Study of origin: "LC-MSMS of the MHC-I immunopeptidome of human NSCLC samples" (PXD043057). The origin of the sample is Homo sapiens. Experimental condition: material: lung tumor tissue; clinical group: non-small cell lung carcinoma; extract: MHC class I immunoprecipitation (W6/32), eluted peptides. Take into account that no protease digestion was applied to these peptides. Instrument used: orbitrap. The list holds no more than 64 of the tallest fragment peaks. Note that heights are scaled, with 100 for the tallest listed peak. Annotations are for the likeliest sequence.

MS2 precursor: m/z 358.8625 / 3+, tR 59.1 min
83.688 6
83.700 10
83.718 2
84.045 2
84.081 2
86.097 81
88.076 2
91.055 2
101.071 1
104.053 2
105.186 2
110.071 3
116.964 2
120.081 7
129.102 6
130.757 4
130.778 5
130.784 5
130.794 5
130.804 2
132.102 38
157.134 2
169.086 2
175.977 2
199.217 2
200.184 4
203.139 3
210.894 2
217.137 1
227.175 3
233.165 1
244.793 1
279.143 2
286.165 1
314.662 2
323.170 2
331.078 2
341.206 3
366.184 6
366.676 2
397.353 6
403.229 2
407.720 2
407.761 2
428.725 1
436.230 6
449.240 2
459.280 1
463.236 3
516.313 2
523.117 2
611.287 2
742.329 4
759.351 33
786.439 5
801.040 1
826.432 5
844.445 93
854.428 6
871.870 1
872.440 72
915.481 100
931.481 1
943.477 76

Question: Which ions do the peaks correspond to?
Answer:
- y1 +L, 132.10
- y2 +A, 203.14
- b4²⁺, 279.14
- b5²⁺ +A, 314.66
- b6 +M, 759.35
- b7 +L, 872.44
- b8 +A, 943.48
- b5-NH3, 611.29
- b6-NH3, 742.33
- b7-H2O, 854.43
- b8-H2O²⁺, 463.24
- a7, 844.45
- a8, 915.48
- E-H2O immonium, 84.05
- L/I immonium, 86.10
- M immonium, 104.05

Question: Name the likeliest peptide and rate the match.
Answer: ERDRAMLAL [almost certain, 99%]

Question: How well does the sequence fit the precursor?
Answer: Compared with the calculated m/z (358.8623), the error amounts to +0.5 ppm.

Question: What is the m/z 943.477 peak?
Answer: m/z 943.477 is b8: the first 8 residues (ERDRAMLA), charge 1+.

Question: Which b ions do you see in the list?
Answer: b4, b5, b6, b7 and b8.